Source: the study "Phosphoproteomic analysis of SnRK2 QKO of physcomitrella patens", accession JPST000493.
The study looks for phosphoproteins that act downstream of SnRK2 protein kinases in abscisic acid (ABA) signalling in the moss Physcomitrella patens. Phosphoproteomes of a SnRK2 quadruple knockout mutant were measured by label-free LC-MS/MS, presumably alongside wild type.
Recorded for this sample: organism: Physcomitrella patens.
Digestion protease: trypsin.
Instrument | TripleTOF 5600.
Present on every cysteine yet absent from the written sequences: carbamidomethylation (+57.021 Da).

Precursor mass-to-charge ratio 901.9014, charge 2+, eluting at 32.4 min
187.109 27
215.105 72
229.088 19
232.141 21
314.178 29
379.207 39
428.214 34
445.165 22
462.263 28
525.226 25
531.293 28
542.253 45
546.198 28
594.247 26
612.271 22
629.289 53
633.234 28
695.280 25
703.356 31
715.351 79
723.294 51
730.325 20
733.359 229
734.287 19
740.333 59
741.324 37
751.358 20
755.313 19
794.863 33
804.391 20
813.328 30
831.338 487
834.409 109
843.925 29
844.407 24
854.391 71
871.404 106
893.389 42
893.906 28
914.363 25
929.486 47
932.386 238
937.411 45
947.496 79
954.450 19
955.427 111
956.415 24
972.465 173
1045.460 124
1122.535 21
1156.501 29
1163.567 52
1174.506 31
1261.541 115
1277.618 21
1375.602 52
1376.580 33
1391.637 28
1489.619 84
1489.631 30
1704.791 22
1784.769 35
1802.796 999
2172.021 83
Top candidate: DVVNNSELTPTSS(ph)FGR
Est. probability: 0.75
Also possible: DVVNNSELTPTS(ph)SFGR - 0.20
Localization is not certain.
Peak assignments (first sequence):
a2 187.109
b2 215.105
y2 232.141
y3 379.207
b4 428.214
internal NNSE 445.165
b5-NH3 525.226
b5 542.253
y4 546.198
b6-NH3 612.271
b6 629.289
y5 633.234
y7-H3PO4 733.359
y6 734.287
b7-H2O 740.333
y14^2+ 794.863
y7-H2O 813.328
y7 831.338
y8-H3PO4 834.409
b8-NH3 854.391
b8 871.404
precursor-NH3^2+ 893.389
y8-H2O 914.363
y8 932.386
y9-H3PO4 947.496
b9-H2O 954.450
b9-NH3 955.427
b9 972.465
y9 1045.460
y10-H2O 1156.501
y11-H3PO4 1163.567
y10 1174.506
y11 1261.541
y12-H3PO4 1277.618
y12 1375.602
y13-H3PO4 1391.637
y13 1489.631
precursor 1802.796